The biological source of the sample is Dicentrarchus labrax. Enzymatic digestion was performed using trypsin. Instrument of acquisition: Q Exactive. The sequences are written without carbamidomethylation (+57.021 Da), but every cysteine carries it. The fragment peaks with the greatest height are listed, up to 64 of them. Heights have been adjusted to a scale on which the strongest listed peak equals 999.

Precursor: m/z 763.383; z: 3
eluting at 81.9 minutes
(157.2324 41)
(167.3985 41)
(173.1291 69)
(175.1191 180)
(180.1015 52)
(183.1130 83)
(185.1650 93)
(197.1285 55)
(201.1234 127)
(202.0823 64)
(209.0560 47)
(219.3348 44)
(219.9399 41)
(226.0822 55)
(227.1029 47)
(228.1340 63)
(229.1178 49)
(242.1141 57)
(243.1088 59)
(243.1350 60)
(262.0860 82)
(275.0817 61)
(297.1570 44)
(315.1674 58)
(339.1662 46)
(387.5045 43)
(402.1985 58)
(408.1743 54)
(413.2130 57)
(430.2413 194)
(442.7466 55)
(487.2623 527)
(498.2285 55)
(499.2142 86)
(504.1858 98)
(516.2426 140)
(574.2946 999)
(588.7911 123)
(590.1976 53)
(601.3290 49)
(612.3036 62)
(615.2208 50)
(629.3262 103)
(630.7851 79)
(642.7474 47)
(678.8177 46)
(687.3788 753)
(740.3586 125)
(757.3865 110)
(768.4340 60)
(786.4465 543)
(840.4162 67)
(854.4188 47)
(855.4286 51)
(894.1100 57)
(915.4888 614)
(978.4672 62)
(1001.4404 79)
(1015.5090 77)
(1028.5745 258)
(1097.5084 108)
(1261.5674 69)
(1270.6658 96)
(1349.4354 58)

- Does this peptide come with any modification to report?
  No, none.

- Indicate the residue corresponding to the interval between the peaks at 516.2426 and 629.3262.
  A gap of 113.0836 fits leucine or isoleucine (L/I), residue mass 113.0841.

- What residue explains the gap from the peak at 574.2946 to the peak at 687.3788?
  That is a gap of 113.0842, so it matches leucine or isoleucine (L/I) (residue mass 113.0841).

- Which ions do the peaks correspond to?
  y1: 175.1191
y4: 430.2413
y5: 487.2623
y6: 574.2946
y7: 687.3788
y8: 786.4465
y9: 915.4888
y10: 1028.5745
y12: 1270.6658
b2: 201.1234
b3: 315.1674
b4: 402.1985
b5: 516.2426
b6: 629.3262
b7: 757.3865
y4-NH3: 413.2130
y8-H2O: 768.4340
b2-H2O: 183.1130
b3-H2O: 297.1570
b5-H2O: 498.2285
b5-NH3: 499.2142
b6-NH3: 612.3036
b7-NH3: 740.3586
b8-H2O: 840.4162
b9-NH3: 1001.4404
a2: 173.1291
a6: 601.3290
int SN: 202.0823
int NL: 228.1340
int EV: 229.1178
int SGP: 242.1141
int NQ: 243.1088
int LE: 243.1350
int TC: 262.0860
int CN: 275.0817
int QTCN: 504.1858

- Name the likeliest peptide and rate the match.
  ISNSNLQTCNQLEVLSGPASR (prob. 99%)

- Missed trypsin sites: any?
  Missed cleavages: none.

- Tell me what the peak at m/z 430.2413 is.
  Peak m/z 430.2413 -> y4: the last 4 residues (PASR), charge 1+.

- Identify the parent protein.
  Alpha-mannosidase (A0A8C4GJ94), residues 396 to 416.

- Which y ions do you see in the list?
  y1, y4, y5, y6, y7, y8, y9, y10 and y12.